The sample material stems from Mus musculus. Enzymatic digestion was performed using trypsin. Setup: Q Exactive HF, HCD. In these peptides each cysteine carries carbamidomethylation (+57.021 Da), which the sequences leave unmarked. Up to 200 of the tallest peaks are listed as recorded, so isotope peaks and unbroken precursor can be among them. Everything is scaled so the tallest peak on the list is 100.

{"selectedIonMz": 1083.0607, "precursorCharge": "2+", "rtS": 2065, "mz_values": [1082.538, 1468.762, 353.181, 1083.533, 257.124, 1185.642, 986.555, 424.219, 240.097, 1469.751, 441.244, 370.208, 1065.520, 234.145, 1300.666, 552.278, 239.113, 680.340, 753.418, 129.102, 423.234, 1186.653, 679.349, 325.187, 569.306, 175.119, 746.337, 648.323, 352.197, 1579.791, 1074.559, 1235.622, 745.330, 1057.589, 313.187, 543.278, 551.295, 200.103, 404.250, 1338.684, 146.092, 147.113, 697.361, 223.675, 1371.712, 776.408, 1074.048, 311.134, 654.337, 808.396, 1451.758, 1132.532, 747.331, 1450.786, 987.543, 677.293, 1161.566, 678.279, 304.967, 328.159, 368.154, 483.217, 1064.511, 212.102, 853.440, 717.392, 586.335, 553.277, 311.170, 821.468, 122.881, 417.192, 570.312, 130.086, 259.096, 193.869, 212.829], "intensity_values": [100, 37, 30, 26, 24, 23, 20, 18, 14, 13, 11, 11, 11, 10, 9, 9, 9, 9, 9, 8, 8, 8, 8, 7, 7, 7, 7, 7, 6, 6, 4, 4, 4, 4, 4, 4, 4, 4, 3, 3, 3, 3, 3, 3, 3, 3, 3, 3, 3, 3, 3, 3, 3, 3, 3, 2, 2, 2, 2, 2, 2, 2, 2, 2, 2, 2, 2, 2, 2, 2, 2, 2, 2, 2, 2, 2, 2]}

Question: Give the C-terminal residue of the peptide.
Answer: Lysine, K.

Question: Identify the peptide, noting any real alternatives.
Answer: QQLAQQPAN[Deamidated]GAAPLKEDAVSK
ID confidence: high, 99%
Lower-ranked matches: none found

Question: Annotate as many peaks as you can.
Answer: 129.102 [y1-18]; 130.086 [y1-17]; 147.113 [y1]; 200.103 [internal AQ]; 234.145 [y2]; 239.113 [b2-18]; 240.097 [b2-17]; 257.124 [b2]; 313.187 [internal QLA]; 328.159 [internal AQQ]; 352.197 [b3-18]; 353.181 [b3-17]; 370.208 [b3]; 404.250 [y4]; 423.234 [b4-18]; 424.219 [b4-17]; 441.244 [b4]; 483.217 [internal PAN[Deamidated]GAA]; 551.295 [b5-18]; 552.278 [b5-17]; 553.277 [b5-17 M+1]; 569.306 [b5]; 570.312 [b5 M+1]; 648.323 [y6]; 679.349 [b6-18]; 680.340 [b6-17]; 697.361 [b6]; 776.408 [y7]; 986.555 [y9]; 1057.589 [y10]; 1074.048 [prec-18^2+]; 1074.559 [prec-17^2+]; 1161.566 [b12-18]; 1185.642 [y12]; 1186.653 [y12 M+1]; 1300.666 [y13]; 1371.712 [y14]; 1468.762 [y15]; 1579.791 [y16-17]

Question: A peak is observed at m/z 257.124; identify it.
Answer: m/z 257.124 is b2: the first 2 residues (QQ), charge 1+.

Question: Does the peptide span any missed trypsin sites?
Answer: 1 missed: after K15.

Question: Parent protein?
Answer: 28S rRNA (cytosine-C(5))-methyltransferase (Nop2, Q922K7), residues 739 to 759.